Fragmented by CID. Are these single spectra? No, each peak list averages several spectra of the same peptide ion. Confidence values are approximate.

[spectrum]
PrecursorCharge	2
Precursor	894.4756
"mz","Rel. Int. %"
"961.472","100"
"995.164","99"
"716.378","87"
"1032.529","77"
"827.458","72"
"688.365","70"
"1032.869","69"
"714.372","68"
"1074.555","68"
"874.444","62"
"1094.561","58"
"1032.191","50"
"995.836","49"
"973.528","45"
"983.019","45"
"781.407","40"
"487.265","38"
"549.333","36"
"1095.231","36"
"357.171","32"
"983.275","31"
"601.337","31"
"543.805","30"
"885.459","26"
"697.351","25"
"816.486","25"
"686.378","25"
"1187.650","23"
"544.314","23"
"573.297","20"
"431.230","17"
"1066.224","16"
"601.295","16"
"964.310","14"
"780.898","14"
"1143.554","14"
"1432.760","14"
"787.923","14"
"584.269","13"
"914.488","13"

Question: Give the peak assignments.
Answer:
- 431.23: y3 +QQR
- 544.31: y4 +L
- 601.34: y5 +G
- 688.37: y6 +S
- 874.44: y7 +W
- 961.47: y8 +S
- 1074.56: y9 +L
- 1187.65: y10 +L
- 716.38: y12++ +PF
- 780.90: y13++ +E
- 357.17: b3 +LNE
- 601.30: b5 +PF
- 714.37: b6 +L
- 827.46: b7 +L
- 914.49: b8 +S
- 584.27: b5-NH3
- 697.35: b6-NH3
- 573.30: a5
- 686.38: a6
- 885.46: precursor-H2O++

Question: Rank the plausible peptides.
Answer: LNEPFLLSWSGLQQR
Confidence: high
Not ruled out: none close

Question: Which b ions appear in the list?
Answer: b3, b5, b6, b7 and b8.

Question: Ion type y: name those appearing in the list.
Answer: y3, y4, y5, y6, y7, y8, y9, y10, y12 and y13.

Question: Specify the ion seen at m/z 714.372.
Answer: The m/z 714.372 peak is b6, meaning the first 6 residues (LNEPFL), charge 1+.